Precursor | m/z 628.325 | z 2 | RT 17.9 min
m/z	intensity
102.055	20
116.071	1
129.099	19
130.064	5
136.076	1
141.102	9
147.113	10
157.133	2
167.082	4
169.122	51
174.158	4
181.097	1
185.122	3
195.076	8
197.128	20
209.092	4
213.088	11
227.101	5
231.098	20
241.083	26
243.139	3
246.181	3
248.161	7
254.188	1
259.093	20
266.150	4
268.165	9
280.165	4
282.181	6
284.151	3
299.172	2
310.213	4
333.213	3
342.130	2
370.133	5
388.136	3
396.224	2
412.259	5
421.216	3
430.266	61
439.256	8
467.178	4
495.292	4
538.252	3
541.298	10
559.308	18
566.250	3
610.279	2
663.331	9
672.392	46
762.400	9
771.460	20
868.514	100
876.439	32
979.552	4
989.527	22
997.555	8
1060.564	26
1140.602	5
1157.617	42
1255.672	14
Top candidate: EEEPVLEPSVK 99%
PTMs: none | Calculated monoisotopic mass: 1254.6343 Da | Intensity explained: 56% | Bonds covered: 9 of 10 | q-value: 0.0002 | Stretches of unproven order: none
Annotated peaks:
* 102.055 = a1+
* 147.113 = y1+
* 197.128 = internal PV
* 209.092 = internal EP-H2O
* 227.101 = internal EP
* 231.098 = a2+
* 241.083 = b2-H2O+
* 246.181 = y2+
* 259.093 = b2+
* 310.213 = internal PVL
* 333.213 = y3+
* 388.136 = b3+
* 412.259 = y4-H2O+
* 430.266 = y4+
* 439.256 = internal EPVL
* 467.178 = b4-H2O+
* 541.298 = y5-H2O+
* 559.308 = y5+
* 566.250 = b5-H2O+
* 672.392 = y6+
* 771.460 = y7+
* 868.514 = y8+
* 979.552 = y9-H2O+
* 997.555 = y9+

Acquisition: Proteins were digested with trypsin.